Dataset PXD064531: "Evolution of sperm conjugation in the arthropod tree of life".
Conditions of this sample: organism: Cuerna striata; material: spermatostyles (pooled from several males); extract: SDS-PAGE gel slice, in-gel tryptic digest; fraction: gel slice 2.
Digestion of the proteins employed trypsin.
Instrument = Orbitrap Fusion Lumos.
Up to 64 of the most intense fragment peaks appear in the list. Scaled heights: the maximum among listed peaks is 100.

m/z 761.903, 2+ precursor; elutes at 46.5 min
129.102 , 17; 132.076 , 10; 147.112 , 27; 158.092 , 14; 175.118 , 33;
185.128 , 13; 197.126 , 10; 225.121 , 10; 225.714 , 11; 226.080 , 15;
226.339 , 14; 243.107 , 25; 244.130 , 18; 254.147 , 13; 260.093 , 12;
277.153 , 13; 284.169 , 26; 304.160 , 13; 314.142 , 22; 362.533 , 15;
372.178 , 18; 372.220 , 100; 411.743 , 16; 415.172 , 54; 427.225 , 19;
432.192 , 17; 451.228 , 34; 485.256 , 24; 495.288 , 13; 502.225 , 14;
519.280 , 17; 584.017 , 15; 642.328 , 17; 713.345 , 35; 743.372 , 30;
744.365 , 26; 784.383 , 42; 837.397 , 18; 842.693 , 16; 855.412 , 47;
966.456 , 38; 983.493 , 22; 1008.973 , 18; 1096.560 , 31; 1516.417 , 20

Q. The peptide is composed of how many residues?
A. The peptide has 15 residues.

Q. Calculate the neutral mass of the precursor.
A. 1521.791 Da [(m/z − 1.00728) × 2].

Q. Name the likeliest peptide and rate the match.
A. LANQLQAAATAGEHK
Confidence: confident

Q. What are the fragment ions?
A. 129.102 is y1-H2O; 147.112 is y1; 185.128 is b2; 284.169 is y2; 314.142 is int. ANQ; 427.225 is b4; 642.328 is y6; 713.345 is y7; 784.383 is y8; 855.412 is y9; 966.456 is y10-NH3; 983.493 is y10; 1096.560 is y11

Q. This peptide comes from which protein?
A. Uncharacterized protein (g.16568, A0A1B6FXV3, Cuerna arida), residues 77 to 91.

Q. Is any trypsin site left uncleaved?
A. Zero.

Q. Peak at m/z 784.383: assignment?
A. m/z: 784.383 | Ion: y8 | Description: the last 8 residues (AATAGEHK), charge 1+